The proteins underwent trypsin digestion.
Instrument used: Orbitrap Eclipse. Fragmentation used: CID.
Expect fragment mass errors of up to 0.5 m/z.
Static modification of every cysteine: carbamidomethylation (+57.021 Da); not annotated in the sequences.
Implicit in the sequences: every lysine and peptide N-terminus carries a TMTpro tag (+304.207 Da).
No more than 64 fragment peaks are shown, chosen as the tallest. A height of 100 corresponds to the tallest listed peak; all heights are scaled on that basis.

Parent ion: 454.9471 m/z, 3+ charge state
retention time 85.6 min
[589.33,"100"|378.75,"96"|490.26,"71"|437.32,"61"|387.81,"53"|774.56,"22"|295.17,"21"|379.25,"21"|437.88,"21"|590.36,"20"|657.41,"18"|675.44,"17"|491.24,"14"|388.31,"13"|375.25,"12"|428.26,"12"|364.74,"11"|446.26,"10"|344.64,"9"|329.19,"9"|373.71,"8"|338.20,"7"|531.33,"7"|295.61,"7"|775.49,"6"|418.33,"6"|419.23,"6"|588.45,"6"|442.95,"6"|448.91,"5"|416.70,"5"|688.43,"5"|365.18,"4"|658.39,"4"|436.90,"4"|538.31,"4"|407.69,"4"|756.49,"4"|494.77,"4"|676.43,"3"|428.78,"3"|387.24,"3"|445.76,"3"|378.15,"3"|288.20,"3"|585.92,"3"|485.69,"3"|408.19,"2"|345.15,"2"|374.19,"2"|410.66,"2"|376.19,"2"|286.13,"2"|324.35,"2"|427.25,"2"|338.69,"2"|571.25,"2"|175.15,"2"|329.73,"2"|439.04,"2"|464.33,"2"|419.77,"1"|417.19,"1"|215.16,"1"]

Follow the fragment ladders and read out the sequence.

A neutral mass of 1361.819 Da follows from the precursor at m/z 454.9471 with charge 3+.

Series: y; read from: C-terminus; start: water plus a proton (19.018):
y1 175.15: +156.13 = R
y2 288.20: +113.05 = L/I
y3 375.25: +87.05 = S
y4 490.26: +115.01 = D
y5 589.33: +99.07 = V
y6 688.43: +99.10 = V
Whole peptide (MH+) minus the last y ion: 674.40 = an unread stretch

b-ion ladder, read starting at the N-terminus, from a single proton (1.007):
b1 418.33: +417.32 = L/I with the terminal +304.21
b2 531.33: +113.00 = L/I
b3 588.45: +57.12 = G
b4 675.44: +86.99 = S
b5 774.56: +99.12 = V

The spectrum is assigned to IIGSVVDSIR, calculated mass 1361.820 Da. The ladders do not distinguish L from I.

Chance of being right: 90%
Runners-up: VLASVVDSIR, 5%
Fragment ions (best match):
- y1, 175.15
- y2, 288.20
- y3, 375.25
- y4, 490.26
- y5, 589.33
- y5++, 295.17
- y6, 688.43
- y6++, 344.64
- y8++, 416.70
- b1, 418.33
- b2, 531.33
- b3, 588.45
- b4, 675.44
- b5, 774.56
- b5++, 387.81
- b6++, 437.32
- b7++, 494.77
- b8++, 538.31
- b4-H2O, 657.41
- b5-H2O, 756.49
- b5-H2O++, 378.75
- b6-H2O++, 428.26
- y3 isotope, 376.19
- y4 isotope, 491.24
- y5 isotope, 590.36
- b4-H2O isotope, 658.39
- b4 isotope, 676.43